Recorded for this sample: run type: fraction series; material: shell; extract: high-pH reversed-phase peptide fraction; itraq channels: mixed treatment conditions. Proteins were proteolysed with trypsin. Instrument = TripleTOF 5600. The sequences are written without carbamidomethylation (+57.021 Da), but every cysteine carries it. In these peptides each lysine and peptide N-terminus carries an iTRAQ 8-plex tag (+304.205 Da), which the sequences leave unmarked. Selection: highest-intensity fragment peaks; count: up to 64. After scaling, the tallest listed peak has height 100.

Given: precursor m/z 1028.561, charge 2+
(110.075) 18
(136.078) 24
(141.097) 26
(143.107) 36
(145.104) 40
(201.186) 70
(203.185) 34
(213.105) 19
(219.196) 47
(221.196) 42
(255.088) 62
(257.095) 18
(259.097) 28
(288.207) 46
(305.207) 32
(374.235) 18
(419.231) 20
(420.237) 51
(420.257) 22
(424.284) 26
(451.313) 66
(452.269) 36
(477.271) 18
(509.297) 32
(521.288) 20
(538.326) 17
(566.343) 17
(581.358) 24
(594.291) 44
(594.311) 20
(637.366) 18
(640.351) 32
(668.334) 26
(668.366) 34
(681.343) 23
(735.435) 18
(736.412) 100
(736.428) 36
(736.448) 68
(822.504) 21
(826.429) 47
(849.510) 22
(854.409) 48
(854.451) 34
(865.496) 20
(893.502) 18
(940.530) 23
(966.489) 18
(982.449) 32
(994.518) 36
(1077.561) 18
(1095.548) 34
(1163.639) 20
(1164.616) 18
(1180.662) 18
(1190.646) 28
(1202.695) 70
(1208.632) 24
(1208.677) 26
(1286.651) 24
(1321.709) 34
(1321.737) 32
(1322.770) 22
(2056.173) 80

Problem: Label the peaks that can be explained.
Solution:
y1	451.313
y2	566.343
y6	893.502
y9	1202.695
b1	420.237
b2	521.288
b3	668.366
b4	854.451
b7	1163.639
a3	640.351

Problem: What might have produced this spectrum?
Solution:
* DTFWPIVNAAADK (prob. 0.99)

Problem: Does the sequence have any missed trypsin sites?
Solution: No missed sites.

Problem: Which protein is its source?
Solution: Thioredoxin domain-containing protein (Ahy_A04g018021, A0A445DCK7), residues 88 to 100 (not unique: other genes encoding it, 1).